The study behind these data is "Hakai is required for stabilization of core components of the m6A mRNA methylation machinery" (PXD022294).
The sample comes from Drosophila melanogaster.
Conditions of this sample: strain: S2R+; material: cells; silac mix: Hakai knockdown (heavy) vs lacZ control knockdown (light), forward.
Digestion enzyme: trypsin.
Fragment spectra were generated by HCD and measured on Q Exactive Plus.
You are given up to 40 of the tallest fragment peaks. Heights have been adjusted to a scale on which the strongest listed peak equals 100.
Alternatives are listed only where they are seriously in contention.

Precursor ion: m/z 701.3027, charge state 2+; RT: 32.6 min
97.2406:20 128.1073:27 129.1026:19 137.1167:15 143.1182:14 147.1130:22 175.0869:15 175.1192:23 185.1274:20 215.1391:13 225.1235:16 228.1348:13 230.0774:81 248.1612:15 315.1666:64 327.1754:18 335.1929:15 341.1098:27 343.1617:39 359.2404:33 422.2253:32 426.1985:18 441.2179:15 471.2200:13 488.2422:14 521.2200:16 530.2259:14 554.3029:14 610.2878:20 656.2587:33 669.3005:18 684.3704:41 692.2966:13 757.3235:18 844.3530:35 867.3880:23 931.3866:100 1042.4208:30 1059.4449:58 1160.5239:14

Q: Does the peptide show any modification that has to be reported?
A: Yes, namely deamidation on N1 and oxidation on M8.

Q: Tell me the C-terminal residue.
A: Lysine, symbol K.

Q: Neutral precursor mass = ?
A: M = (m/z − 1.00728) × 2 = 1400.591 Da.

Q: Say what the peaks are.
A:
y(1) 147.1130
y(2) 248.1612
y(3) 335.1929
y(4) 422.2253
y(6) 610.2878
y(7) 757.3235
y(8) 844.3530
y(9) 931.3866
y(10) 1059.4449
y(10)++ 530.2259
b(3) 230.0774
b(4) 343.1617
b(5) 471.2200
y(1)-H2O 129.1026
y(9)-CH4SO 867.3880
y(10)-NH3 1042.4208
y(10)-H2O++ 521.2200
a(4) 315.1666
parent-CH4SO++ 669.3005
parent-H2O++ 692.2966
internal GGL 228.1348

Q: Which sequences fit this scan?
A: N[+0.9840]GGLQSSM[+15.9949]GMSSTK [good, 95%]

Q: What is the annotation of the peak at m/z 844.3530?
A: The peak at m/z 844.3530 belongs to y(8), i.e. the last 8 residues (SMGMSSTK), charge 1+.